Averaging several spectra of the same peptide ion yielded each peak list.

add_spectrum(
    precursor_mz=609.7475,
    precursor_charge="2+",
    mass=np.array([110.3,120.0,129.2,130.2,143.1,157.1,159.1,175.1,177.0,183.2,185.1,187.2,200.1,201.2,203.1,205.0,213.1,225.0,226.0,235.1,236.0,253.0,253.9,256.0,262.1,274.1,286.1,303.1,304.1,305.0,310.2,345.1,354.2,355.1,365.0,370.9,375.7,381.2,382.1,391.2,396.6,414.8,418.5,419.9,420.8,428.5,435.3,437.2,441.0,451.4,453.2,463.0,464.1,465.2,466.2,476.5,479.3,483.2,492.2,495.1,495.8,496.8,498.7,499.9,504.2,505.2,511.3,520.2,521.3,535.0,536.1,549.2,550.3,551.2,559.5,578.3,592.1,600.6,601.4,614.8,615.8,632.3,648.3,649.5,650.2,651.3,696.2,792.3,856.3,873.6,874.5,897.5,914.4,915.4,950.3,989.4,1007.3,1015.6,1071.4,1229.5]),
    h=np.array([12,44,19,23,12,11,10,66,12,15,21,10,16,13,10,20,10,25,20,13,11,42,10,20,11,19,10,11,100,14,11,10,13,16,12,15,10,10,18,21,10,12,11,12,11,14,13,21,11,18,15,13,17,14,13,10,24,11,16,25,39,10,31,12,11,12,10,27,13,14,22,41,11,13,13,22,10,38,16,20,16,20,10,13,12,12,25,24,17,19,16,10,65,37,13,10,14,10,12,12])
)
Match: FGGTC(cam)M(ox)GTSER
Chance of being right: 99%
Not ruled out: none close
Molecular formula: C47H75N15O19S2
Calculated monoisotopic mass: 1217.4805 Da
Cleavages seen: 10 of 10
Source protein: Bifunctional aspartokinase/homoserine dehydrogenase 1, chloroplastic (AKHSDH1, P49079)
Location: 99-109
Species: Zea mays
Ions assigned: 304.1 (y2) | 175.1 (y1) | 549.2 (y5) | 600.6 (prec-H2O++) | 498.7 (y9-H2O++) | 696.2 (y6) | 479.3 (y8++) | 391.2 (y3) | 205.0 (b2) | 856.3 (y7) | 492.2 (y4) | 1071.4 (y10) | 177.0 (a2) | 262.1 (b3) | 550.3 (y5 isotope) | 286.1 (y2-H2O) | 345.1 (b4-H2O)

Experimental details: The sample was taken from Zea mays. The method of fragmentation was HCD. Fragment m/z values are accurate only to about 0.5.